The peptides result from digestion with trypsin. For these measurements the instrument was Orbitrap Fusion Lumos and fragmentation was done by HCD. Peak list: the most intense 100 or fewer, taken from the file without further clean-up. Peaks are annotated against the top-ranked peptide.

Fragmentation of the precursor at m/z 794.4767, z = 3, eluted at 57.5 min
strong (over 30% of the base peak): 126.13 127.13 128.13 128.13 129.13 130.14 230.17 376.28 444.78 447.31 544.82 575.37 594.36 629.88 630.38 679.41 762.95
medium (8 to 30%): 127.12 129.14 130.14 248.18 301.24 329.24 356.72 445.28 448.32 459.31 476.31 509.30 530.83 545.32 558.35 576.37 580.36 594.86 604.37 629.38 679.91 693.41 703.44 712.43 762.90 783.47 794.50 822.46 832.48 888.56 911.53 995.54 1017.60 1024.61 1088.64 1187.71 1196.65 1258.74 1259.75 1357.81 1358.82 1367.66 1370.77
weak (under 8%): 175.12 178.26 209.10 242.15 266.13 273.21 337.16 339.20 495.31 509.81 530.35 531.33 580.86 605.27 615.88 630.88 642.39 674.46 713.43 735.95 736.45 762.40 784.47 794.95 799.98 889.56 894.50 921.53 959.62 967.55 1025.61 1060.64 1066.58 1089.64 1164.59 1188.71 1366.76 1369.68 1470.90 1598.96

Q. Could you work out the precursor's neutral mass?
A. Neutral mass: 2380.408 Da; formula: (m/z − 1.00728) × 3.

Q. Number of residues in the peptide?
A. 16 residues long.

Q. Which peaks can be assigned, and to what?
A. 376.28 -> y1 +K[+229.1629]; 447.31 -> y2 +A; 575.37 -> y3 +Q; 712.43 -> y4 +H; 356.72 -> y4(2+); 783.47 -> y5 +A; 911.53 -> y6 +Q; 1024.61 -> y7 +L; 674.46 -> b2 +[+229.1629]-SK[+229.1629]; 888.56 -> b4 +VD; 444.78 -> b4(2+); 1017.60 -> b5 +E; 509.30 -> b5(2+); 1088.64 -> b6 +A; 544.82 -> b6(2+); 1187.71 -> b7 +V; 594.36 -> b7(2+); 1258.74 -> b8 +A; 629.88 -> b8(2+); 1357.81 -> b9 +V; 679.41 -> b9(2+); 1470.90 -> b10 +L; 735.95 -> b10(2+); 1598.96 -> b11 +Q; 799.98 -> b11(2+); 558.35 -> y3-NH3; 894.50 -> y6-NH3; 1060.64 -> a6; 209.10 -> int. AH; 242.15 -> int. LQ; 266.13 -> int. HQ; 337.16 -> int. QAH; 230.17 -> cleaved tag; 126.13 -> reporter; 127.12 -> reporter; 127.13 -> reporter; 128.13 -> reporter; 128.13 -> reporter; 129.13 -> reporter; 129.14 -> reporter; 130.14 -> reporter; 130.14 -> reporter; 445.28 -> b4(2+) 13C; 448.32 -> y2 13C; 509.81 -> b5(2+) 13C; 545.32 -> b6(2+) 13C; 576.37 -> y3 13C; 594.86 -> b7(2+) 13C; 630.38 -> b8(2+) 13C; 630.88 -> b8(2+) 13C2; 679.91 -> b9(2+) 13C; 713.43 -> y4 13C; 736.45 -> b10(2+) 13C; 784.47 -> y5 13C; 889.56 -> b4 13C; 1025.61 -> y7 13C; 1089.64 -> b6 13C; 1188.71 -> b7 13C; 1259.75 -> b8 13C; 1358.82 -> b9 13C

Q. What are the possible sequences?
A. [+229.1629]-SK[+229.1629]VDEAVAVLQAHQAK[+229.1629]
Confidence: high

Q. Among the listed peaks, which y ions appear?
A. y1, y2, y3, y4, y5, y6 and y7.

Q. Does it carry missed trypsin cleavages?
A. Yes: after K2 (1 in all).

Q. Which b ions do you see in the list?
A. b2, b4, b5, b6, b7, b8, b9, b10 and b11.